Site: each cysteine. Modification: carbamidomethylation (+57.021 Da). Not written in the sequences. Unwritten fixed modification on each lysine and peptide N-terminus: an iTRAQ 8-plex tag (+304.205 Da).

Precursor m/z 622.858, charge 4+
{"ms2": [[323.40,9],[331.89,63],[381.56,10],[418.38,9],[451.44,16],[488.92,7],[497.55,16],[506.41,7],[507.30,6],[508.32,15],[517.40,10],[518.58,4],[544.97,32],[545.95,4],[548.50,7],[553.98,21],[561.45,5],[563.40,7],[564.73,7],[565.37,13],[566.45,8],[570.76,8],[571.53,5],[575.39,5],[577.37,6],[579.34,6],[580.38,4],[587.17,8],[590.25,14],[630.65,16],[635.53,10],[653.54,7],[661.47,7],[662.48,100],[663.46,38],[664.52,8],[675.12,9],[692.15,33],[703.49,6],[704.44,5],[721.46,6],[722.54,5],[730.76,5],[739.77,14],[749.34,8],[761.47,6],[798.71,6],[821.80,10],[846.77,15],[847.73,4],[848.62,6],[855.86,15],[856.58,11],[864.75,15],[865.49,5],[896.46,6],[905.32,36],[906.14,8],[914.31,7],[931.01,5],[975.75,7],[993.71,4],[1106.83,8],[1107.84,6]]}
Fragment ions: 662.48 -> y3 | 331.89 -> y3++ | 663.46 -> y3 isotope | 905.32 -> b13-H2O++ | 692.15 -> y9++ | 553.98 -> b7++ | 630.65 -> b3 | 451.44 -> y1 | 497.55 -> b6++ or y6-H2O++ | 864.75 -> b12++ | 739.77 -> b10++ or y10-H2O++ | 565.37 -> y2 | 856.58 -> y12++ | 517.40 -> b2 | 635.53 -> y8++ | 381.56 -> y4++ | 675.12 -> b9++ | 418.38 -> b1 | 1106.83 -> b7 | 506.41 -> y6++ | 1107.84 -> b7 isotope | 848.62 -> y5 | 761.47 -> y4 | 993.71 -> b6 | 518.58 -> b2 isotope
Possible sequences:
* IVLFDTLLEEYSVPNK: 99%
Chemical formula: C102[13C]14H186N24[15N]2O33 | Calculated monoisotopic mass: 2487.4086 Da | Bond coverage: 14 of 15 | Measured neutral mass: 2487.403 Da | Order taken from the database: D5-T6

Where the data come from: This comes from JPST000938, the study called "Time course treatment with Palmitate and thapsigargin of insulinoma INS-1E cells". The material is from Rattus rattus. The peptides result from digestion with trypsin. Spectra were acquired by CID fragmentation; the instrument was LTQ Orbitrap Velos. Expect fragment mass errors of up to 0.5 m/z.